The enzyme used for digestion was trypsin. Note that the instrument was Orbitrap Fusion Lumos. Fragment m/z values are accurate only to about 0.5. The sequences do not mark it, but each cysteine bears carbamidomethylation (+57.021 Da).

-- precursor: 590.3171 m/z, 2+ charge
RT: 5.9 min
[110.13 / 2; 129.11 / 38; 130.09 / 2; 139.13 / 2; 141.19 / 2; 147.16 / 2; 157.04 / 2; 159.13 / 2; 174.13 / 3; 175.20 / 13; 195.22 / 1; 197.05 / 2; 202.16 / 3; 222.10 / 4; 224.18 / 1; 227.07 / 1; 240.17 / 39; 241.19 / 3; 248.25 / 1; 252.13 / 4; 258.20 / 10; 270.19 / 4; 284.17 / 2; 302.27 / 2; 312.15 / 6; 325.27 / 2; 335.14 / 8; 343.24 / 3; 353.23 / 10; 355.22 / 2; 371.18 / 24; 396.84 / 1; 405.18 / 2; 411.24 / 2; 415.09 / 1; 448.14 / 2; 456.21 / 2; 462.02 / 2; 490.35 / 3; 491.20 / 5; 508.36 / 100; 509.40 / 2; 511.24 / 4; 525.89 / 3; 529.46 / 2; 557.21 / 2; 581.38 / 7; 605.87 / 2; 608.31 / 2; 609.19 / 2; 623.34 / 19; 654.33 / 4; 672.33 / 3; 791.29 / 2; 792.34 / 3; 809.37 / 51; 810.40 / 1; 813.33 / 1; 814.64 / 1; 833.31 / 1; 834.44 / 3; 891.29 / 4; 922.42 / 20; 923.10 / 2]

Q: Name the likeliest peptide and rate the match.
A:
  EKIWDPVHR	99%

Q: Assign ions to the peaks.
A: 508.36 y4; 809.37 y6; 240.17 b2-H2O; 371.18 b3; 922.42 y7; 623.34 y5; 175.20 y1; 353.23 b3-H2O; 258.20 b2; 581.38 precursor-H2O^2; 312.15 y2; 491.20 y4-NH3; 654.33 b5-H2O; 672.33 b5; 792.34 y6-NH3; 343.24 a3; 525.89 y8^2; 405.18 y6^2; 157.04 y1-H2O; 509.40 y4 isotope; 411.24 y3; 810.40 y6 isotope

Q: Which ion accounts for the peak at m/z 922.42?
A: m/z 922.42, ion y7, the last 7 residues (IWDPVHR), charge 1+.

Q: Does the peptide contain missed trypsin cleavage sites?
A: No cut occurred after K2, so the count is 1.

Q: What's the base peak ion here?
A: m/z 508.36 corresponds to y4, i.e. the last 4 residues (PVHR), charge 1+.

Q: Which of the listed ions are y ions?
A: y1, y2, y3, y4, y5, y6, y7 and y8.